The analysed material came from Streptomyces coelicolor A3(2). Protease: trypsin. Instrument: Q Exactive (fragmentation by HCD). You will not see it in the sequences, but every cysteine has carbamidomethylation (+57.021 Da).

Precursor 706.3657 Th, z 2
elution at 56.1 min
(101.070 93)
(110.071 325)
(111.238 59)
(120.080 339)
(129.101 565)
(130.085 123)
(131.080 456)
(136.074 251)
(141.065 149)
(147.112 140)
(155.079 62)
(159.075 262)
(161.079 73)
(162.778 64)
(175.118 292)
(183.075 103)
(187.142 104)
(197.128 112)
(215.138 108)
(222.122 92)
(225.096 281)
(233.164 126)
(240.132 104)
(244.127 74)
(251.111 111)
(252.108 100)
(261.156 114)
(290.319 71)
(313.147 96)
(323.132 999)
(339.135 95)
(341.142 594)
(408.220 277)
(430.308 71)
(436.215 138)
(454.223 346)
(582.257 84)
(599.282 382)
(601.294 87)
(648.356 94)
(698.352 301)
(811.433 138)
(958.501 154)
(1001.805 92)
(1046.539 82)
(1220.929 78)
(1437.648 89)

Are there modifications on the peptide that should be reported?
Yes. The peptide carries the following: cyclisation to pyroglutamate on the N-terminus.

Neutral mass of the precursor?
1410.717 Da, calculated as (m/z − 1.00728) × 2.

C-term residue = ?
Lysine (K).

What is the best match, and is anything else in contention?
(pyro)-QAGTIFLVSHNNK
Chance of being right: 0.99

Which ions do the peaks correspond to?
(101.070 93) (imm(Q))
(110.071 325) (imm(H))
(111.238 59) (none)
(120.080 339) (imm(F))
(129.101 565) (y1-H2O)
(130.085 123) (y1-NH3)
(131.080 456) (internal GT-CO)
(136.074 251) (none)
(141.065 149) (internal GT-H2O)
(147.112 140) (y1)
(155.079 62) (a2)
(159.075 262) (internal GT)
(161.079 73) (none)
(162.778 64) (none)
(175.118 292) (none)
(183.075 103) (b2)
(187.142 104) (internal TI-CO)
(197.128 112) (internal TI-H2O)
(215.138 108) (internal TI)
(222.122 92) (none)
(225.096 281) (internal SH)
(233.164 126) (none)
(240.132 104) (none)
(244.127 74) (y2-NH3)
(251.111 111) (none)
(252.108 100) (internal HN)
(261.156 114) (y2)
(290.319 71) (none)
(313.147 96) (a4)
(323.132 999) (b4-H2O)
(339.135 95) (internal SHN)
(341.142 594) (b4)
(408.220 277) (none)
(430.308 71) (none)
(436.215 138) (b5-H2O)
(454.223 346) (b5)
(582.257 84) (y5-NH3)
(599.282 382) (y5)
(601.294 87) (b6)
(648.356 94) (none)
(698.352 301) (y6)
(811.433 138) (y7)
(958.501 154) (y8)
(1001.805 92) (none)
(1046.539 82) (none)
(1220.929 78) (none)
(1437.648 89) (none)

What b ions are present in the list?
b2, b4, b5 and b6.

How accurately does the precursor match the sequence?
Computed m/z 706.3701, giving -6.2 ppm error.

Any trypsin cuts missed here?
Zero.

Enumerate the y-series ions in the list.
y1, y2, y5, y6, y7 and y8.